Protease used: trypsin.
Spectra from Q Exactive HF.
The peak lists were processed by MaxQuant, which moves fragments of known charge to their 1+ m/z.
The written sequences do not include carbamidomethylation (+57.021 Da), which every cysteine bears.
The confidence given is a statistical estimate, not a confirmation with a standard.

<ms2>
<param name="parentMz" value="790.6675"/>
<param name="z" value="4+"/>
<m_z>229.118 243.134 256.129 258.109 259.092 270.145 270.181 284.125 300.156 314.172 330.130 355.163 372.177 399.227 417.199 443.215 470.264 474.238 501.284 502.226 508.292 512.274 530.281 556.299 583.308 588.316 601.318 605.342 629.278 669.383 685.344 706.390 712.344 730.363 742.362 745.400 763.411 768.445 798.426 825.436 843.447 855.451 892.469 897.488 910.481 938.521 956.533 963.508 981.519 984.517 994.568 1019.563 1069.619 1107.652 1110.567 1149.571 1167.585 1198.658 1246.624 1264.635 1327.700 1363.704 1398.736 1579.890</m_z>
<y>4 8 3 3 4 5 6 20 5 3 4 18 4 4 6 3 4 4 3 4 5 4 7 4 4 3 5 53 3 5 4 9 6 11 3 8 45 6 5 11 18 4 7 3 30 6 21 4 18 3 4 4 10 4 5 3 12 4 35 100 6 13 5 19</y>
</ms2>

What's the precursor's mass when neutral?
Take the m/z, subtract 1.00728, multiply what remains by 4, and you get 3158.641 Da.

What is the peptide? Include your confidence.
- TSVELAELILEEAEVAVVPGEAFGTPGYLR (prob. 0.99)

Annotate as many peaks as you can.
int(VE) (229.118); int(EL) (243.134); int(GTP) (256.129); int(GEA) (258.109); int(EE) (259.092); b3-H2O (270.145); int(VAV) (270.181); int(PGE) (284.125); int(AEV) (300.156); int(ELA) (314.172); int(EEA) (330.130); int(PGEA) (355.163); int(LEE) (372.177); int(EVAV) (399.227); b4 (417.199); int(ELAE) (443.215); y4 (508.292); b5-H2O (512.274); b5 (530.281); b6-H2O (583.308); y5-NH3 (588.316); b6 (601.318); y5 (605.342); y6 (706.390); b7 (730.363); y7-H2O (745.400); y7 (763.411); b8-H2O (825.436); b8 (843.447); y8-H2O (892.469); y8 (910.481); b9-H2O (938.521); b9 (956.533); y9-H2O (963.508); y9 (981.519); b10 (1069.619); y10 (1110.567); y11-H2O (1149.571); y11 (1167.585); b11 (1198.658); y12-H2O (1246.624); y12 (1264.635); b12 (1327.700); y13 (1363.704); b13 (1398.736)

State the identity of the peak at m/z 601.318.
You are looking at b6 at m/z 601.318, which corresponds to the first 6 residues (TSVELA), charge 1+.